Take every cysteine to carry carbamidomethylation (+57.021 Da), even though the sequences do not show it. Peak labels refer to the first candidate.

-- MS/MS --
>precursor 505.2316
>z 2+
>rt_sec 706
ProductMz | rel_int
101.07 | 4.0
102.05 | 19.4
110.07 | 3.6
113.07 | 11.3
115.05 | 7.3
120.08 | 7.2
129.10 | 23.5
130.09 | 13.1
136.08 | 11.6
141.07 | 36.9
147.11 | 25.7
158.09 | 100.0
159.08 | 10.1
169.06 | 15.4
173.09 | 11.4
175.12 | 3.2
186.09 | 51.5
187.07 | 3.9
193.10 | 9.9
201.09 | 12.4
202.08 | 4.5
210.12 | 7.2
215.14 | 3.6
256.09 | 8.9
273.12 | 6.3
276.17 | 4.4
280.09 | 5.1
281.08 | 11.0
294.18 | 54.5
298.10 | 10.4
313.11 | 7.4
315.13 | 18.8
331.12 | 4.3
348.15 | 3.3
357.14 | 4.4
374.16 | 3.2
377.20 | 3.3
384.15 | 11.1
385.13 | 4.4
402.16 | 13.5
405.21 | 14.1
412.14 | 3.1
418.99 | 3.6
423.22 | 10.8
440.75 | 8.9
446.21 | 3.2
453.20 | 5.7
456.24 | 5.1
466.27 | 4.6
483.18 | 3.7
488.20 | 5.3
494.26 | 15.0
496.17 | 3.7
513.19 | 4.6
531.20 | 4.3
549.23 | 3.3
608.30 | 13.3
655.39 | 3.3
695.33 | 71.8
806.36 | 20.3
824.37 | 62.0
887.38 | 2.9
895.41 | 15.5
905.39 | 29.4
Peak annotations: 147.11 y1 | 294.18 y2 | 423.22 y3 | 494.26 y4 | 608.30 y5 | 695.33 y6 | 824.37 y7 | 895.41 y8 | 186.09 b2 | 315.13 b3 | 402.16 b4 | 129.10 y1-H2O | 130.09 y1-NH3 | 276.17 y2-H2O | 405.21 y3-H2O | 806.36 y7-H2O | 169.06 b2-NH3 | 298.10 b3-NH3 | 384.15 b4-H2O | 385.13 b4-NH3 | 158.09 a2 | 374.16 a4 | 173.09 int AE-CO | 201.09 int AE | 202.08 int SN | 273.12 int SNA | 313.11 int ESN-H2O | 331.12 int ESN | 348.15 int AEF | 102.05 Imm-E | 120.08 Imm-F
Putative peptide: NAESNAEFK
Assignment confidence: 0.99
Molecular formula: C42H64N12O17
Matched intensity: 73%
Bond coverage: 8 of 8
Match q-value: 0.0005
Order not fixed by the main ion series: none

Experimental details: Species sampled: Actinia fragacea. Sample details: extract: SDT buffer protein extract, trypsin digest. The proteins underwent trypsin digestion. Fragmentation: HCD; instrument: Q Exactive HF.